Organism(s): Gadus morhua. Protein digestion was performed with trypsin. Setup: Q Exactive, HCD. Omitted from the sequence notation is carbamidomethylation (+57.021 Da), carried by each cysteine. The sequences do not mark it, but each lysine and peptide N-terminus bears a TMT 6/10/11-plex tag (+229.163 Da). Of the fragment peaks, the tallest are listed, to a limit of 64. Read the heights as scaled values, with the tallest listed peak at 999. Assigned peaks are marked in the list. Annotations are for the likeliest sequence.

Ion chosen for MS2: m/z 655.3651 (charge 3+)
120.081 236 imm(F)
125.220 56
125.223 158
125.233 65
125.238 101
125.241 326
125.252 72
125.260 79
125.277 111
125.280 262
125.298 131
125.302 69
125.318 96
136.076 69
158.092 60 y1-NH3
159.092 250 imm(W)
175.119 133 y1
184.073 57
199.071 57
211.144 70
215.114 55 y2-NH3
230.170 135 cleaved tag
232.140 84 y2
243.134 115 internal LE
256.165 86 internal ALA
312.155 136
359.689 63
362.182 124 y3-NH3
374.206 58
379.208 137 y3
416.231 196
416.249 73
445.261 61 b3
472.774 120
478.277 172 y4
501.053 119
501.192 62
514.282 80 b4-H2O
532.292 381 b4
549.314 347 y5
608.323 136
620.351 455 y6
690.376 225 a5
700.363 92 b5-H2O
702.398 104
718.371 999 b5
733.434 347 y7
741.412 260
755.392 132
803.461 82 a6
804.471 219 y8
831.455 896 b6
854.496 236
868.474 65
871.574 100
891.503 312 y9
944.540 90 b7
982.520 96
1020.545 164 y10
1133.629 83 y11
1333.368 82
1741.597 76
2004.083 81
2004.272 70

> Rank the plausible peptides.
ASGSWLLESALAAVFGR
Match probability: 99%
Runners-up: nothing close

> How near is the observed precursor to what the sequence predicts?
Theory gives m/z 655.3649; the error is then +0.2 ppm.